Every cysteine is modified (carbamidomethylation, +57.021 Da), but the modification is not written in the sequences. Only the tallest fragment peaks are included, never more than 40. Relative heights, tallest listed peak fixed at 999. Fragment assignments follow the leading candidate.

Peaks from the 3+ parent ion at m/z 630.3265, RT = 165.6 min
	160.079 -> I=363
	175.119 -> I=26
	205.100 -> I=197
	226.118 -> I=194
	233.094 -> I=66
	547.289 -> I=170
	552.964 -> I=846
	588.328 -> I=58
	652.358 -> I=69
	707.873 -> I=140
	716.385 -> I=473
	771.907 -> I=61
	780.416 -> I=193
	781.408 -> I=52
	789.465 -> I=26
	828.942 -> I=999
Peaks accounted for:
y14²⁺	828.942
y14³⁺	552.964
y12²⁺	716.385
a2	205.100
internal PQ	226.118
y13²⁺	780.416
y12-NH3²⁺	707.873
y11²⁺	652.358
b2	233.094
y13-NH3²⁺	771.907
y10²⁺	588.328
y1	175.119
Assignment: MTPQQQLELEAAAFRR (prob. 0.90)
Mods: none
Calculated mass: 1887.9625 Da
Matched intensity: 84%
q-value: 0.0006
Source protein: SMc04008-like domain-containing protein (PP_4633, Q88E35)
Protein positions: 1-16
Taxon: Pseudomonas putida
Precursor neutral mass: 1887.958 Da

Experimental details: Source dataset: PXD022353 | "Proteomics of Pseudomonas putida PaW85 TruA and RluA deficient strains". The biological material was derived from Pseudomonas putida KT2440. Digestion protease: trypsin. The measurements were made on LTQ Orbitrap XL.